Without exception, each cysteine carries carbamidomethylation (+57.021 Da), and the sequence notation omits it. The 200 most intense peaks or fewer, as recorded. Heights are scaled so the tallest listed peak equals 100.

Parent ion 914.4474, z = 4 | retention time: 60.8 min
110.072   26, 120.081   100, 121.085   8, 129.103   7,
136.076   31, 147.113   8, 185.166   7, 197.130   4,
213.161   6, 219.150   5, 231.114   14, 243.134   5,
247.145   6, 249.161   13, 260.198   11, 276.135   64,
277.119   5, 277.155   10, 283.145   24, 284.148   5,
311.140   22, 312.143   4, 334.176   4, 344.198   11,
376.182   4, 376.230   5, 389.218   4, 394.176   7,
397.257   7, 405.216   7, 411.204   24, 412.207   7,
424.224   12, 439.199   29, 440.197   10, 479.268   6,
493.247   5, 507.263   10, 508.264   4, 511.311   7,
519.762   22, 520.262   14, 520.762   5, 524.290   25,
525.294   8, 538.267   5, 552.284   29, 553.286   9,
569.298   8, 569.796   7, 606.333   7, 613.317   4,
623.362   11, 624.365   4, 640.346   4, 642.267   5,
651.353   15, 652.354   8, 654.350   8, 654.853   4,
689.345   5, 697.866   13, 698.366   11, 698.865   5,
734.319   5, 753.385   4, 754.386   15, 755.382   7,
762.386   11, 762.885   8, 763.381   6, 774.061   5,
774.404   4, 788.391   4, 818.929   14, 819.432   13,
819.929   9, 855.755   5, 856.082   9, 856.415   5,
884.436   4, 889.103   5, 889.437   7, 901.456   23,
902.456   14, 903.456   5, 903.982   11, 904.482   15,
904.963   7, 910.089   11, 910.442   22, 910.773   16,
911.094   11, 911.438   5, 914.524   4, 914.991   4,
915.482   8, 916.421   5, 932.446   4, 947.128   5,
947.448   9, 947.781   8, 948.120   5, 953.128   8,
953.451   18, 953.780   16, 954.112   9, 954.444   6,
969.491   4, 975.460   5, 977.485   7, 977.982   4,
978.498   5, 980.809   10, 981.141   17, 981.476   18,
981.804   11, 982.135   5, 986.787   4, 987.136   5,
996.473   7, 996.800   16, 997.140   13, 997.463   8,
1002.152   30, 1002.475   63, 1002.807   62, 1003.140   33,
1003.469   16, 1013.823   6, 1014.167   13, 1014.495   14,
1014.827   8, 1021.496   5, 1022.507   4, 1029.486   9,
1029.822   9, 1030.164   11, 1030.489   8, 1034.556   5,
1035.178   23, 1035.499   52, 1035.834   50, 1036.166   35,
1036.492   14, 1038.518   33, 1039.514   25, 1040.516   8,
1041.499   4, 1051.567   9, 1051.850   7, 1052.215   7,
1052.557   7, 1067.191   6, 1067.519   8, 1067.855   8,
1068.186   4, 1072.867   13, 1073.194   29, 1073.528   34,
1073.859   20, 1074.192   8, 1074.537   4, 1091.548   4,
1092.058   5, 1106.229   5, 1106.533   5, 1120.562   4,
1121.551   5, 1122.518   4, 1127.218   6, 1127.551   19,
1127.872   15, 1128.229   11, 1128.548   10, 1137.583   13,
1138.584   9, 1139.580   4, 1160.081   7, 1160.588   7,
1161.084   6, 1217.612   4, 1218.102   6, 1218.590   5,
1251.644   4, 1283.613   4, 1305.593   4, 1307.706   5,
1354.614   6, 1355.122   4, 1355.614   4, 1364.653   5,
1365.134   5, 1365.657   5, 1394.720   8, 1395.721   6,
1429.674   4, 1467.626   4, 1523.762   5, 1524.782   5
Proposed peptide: GAFYLVFEYMDHDLM[Oxidation]GLLESGLVHFNENHIK 80% / GAFYLVFEYM[Oxidation]DHDLMGLLESGLVHFNENHIK 15%
Localization is not certain.
From protein: Cyclin-dependent kinase 13 (CDK13, Q14004)
Organism: Homo sapiens
Identified fragments (top candidate): 110.072 -> immonium H | 120.081 -> immonium F | 121.085 -> immonium F isotope | 129.103 -> y1-H2O | 136.076 -> immonium Y | 147.113 -> y1 | 185.166 -> int(LV-CO) | 213.161 -> int(LV) | 219.150 -> int(VF-CO) | 243.134 -> int(LE) | 247.145 -> int(VF) | 249.161 -> int(YL-CO) | 260.198 -> y2 | 276.135 -> b3 | 277.119 -> int(FE) | 277.155 -> int(YL) | 283.145 -> int(FY-CO) | 284.148 -> int(FY-CO) isotope | 311.140 -> int(FY) | 312.143 -> int(FY) isotope | 397.257 -> y3 | 411.204 -> a4 | 412.207 -> a4 isotope | 424.224 -> int(FYL) | 439.199 -> b4 | 519.762 -> y8 2+ | 520.262 -> y8 2+ isotope | 520.762 -> y8 2+ 2nd isotope | 524.290 -> a5 | 525.294 -> a5 isotope | 552.284 -> b5 | 553.286 -> b5 isotope | 569.298 -> y9 2+ | 569.796 -> y9 2+ isotope | 623.362 -> a6 | 624.365 -> a6 isotope | 640.346 -> y5 | 651.353 -> b6 | 652.354 -> b6 isotope | 654.350 -> y11 2+ | 654.853 -> y11 2+ isotope | 697.866 -> y12 2+ | 698.366 -> y12 2+ isotope | 698.865 -> y12 2+ 2nd isotope | 753.385 -> y13-H2O 2+ | 754.386 -> y6 | 762.386 -> y13 2+ | 762.885 -> y13 2+ isotope | 763.381 -> y13 2+ 2nd isotope | 818.929 -> y14 2+ | 819.432 -> y14 2+ isotope | 819.929 -> y14 2+ 2nd isotope | 855.755 -> y22 3+ | 856.082 -> y22 3+ isotope | 856.415 -> y22 3+ 2nd isotope | 884.436 -> y7-NH3 | 901.456 -> y7 | 902.456 -> y7 isotope | 903.456 -> y7 2nd isotope | 903.982 -> y16 2+ | 904.482 -> y16 2+ isotope | 953.128 -> y24 3+ | 1021.496 -> y8-NH3 | 1022.507 -> y8-NH3 isotope | 1038.518 -> y8 | 1039.514 -> y8 isotope | 1040.516 -> y8 2nd isotope | 1072.867 -> y27 3+ | 1073.194 -> y27 3+ isotope | 1073.528 -> y27 3+ 2nd isotope | 1073.859 -> y27 3+ 3rd isotope | 1091.548 -> y19 2+ | 1092.058 -> y19 2+ isotope | 1120.562 -> y9-NH3 | 1127.218 -> y28 3+ | 1127.551 -> y28 3+ isotope | 1137.583 -> y9 | 1138.584 -> y9 isotope | 1139.580 -> y9 2nd isotope | 1160.081 -> y20 2+ | 1160.588 -> y20 2+ isotope | 1161.084 -> y20 2+ 2nd isotope | 1364.653 -> y23 2+ | 1394.720 -> y12 | 1395.721 -> y12 isotope | 1523.762 -> y13

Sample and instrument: Species sampled: Homo sapiens. Proteins were proteolysed with trypsin. The spectra were recorded with HCD fragmentation.